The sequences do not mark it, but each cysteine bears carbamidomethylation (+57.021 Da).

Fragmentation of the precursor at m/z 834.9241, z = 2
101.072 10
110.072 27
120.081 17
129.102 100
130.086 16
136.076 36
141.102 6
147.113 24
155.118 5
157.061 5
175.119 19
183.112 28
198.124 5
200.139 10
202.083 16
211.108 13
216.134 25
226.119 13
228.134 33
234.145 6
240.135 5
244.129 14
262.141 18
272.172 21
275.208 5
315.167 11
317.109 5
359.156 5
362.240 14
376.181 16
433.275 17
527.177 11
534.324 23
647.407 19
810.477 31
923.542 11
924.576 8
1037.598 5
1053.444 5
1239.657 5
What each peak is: y1-H2O (129.10); y1-NH3 (130.09); imm. Y (136.08); y1 (147.11); internal SK-H2O (198.12); a2 (200.14); internal NS (202.08); b2-NH3 (211.11); internal SK (216.13); b2 (228.13); y2 (275.21); b3 (315.17); internal NSD (317.11); y3 (362.24); y4 (433.28); y5 (534.32); y6 (647.41); y7 (810.48); y9 (1037.60); y11 (1239.66)
Top candidate: INSDDSNLYLTASKK
Conf.: almost certain
Modifications: none
Chemical formula: C71H117N19O27
Precursor mass error: -1.8 ppm
Backbone bonds with an ion: 11 of 14
Neutral mass: 1667.834 Da

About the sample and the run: The sample originates from Homo sapiens. The sample: material: primary fibroblasts; treatment: interleukin 1-beta; extract: cytoplasmic fraction; method: Q Exactive, data-dependent, label-free. Proteins were cut into peptides with trypsin. Frag. method: HCD.